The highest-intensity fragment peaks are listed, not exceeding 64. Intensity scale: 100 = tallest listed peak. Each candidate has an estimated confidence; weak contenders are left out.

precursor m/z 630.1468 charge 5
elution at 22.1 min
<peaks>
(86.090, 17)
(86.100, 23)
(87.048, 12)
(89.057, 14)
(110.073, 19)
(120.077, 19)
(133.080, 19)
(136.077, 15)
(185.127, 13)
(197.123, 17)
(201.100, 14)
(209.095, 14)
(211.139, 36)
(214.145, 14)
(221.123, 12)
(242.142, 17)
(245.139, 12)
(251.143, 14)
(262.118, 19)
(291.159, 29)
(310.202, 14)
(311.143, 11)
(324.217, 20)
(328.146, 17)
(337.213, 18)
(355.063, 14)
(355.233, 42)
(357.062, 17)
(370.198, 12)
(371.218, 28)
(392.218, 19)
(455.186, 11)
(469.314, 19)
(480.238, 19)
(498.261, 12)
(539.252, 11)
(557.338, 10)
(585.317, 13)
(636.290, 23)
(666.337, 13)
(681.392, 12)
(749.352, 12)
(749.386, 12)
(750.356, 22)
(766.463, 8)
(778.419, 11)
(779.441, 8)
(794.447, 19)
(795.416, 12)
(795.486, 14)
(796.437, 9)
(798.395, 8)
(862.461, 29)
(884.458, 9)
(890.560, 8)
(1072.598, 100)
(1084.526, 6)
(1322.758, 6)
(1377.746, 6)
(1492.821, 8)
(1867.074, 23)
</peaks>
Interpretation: QILIQQALGSNDPIVYAHLPIILDETSGK, probability 0.65; else QILIQEALGSNNPIVYAHLPIILDETSGK, probability 0.25
Neutral mass: 3145.698 Da
What each peak is (best match):
<peaks>
(86.090, 17) unknown
(86.100, 23) unknown
(87.048, 12) unknown
(89.057, 14) unknown
(110.073, 19) immonium H
(120.077, 19) unknown
(133.080, 19) unknown
(136.077, 15) immonium Y
(185.127, 13) unknown
(197.123, 17) unknown
(201.100, 14) unknown
(209.095, 14) unknown
(211.139, 36) unknown
(214.145, 14) unknown
(221.123, 12) unknown
(242.142, 17) unknown
(245.139, 12) unknown
(251.143, 14) unknown
(262.118, 19) unknown
(291.159, 29) unknown
(310.202, 14) unknown
(311.143, 11) unknown
(324.217, 20) unknown
(328.146, 17) unknown
(337.213, 18) unknown
(355.063, 14) unknown
(355.233, 42) b3
(357.062, 17) unknown
(370.198, 12) unknown
(371.218, 28) unknown
(392.218, 19) y4
(455.186, 11) unknown
(469.314, 19) unknown
(480.238, 19) unknown
(498.261, 12) unknown
(539.252, 11) unknown
(557.338, 10) unknown
(585.317, 13) unknown
(636.290, 23) y6
(666.337, 13) unknown
(681.392, 12) internal PIILDE
(749.352, 12) unknown
(749.386, 12) unknown
(750.356, 22) unknown
(766.463, 8) unknown
(778.419, 11) unknown
(779.441, 8) unknown
(794.447, 19) unknown
(795.416, 12) unknown
(795.486, 14) b7
(796.437, 9) unknown
(798.395, 8) unknown
(862.461, 29) y8
(884.458, 9) unknown
(890.560, 8) b8-H2O
(1072.598, 100) y10
(1084.526, 6) unknown
(1322.758, 6) y12
(1377.746, 6) unknown
(1492.821, 8) unknown
(1867.074, 23) unknown
</peaks>

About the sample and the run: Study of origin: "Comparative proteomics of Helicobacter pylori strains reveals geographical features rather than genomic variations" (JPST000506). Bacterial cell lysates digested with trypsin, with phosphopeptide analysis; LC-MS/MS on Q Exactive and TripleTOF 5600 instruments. The sample: organism: Helicobacter pylori. Protease: trypsin.